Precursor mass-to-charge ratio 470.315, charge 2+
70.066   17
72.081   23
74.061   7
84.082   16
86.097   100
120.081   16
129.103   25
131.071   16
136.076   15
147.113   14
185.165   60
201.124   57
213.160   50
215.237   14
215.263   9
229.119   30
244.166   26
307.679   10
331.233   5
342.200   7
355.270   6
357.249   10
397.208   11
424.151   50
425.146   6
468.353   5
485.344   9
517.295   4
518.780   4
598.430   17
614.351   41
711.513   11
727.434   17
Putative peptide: IIDKIIPK, medium; IDIKIIPK, very low
These differ by one swap of neighbours.
Peaks accounted for for the leading candidate:
mz,ion
70.066,Imm-P
84.082,Imm-K-NH3
86.097,Imm-L/I
129.103,y1-H2O
147.113,y1
244.166,y2
342.200,b3
355.270,int(KII)
357.249,y3
598.430,y5
Probable co-eluting peptide: LVLPGELAK (2+), giving b2 213.160, y3 331.233, y5 517.295, y6 614.351, y7 727.434

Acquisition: The specimen is from Plasmodium falciparum 3D7. Recorded for this sample: strain: 3D7. Peptides were generated by digestion with trypsin. Data were collected with HCD fragmentation on Q Exactive HF-X.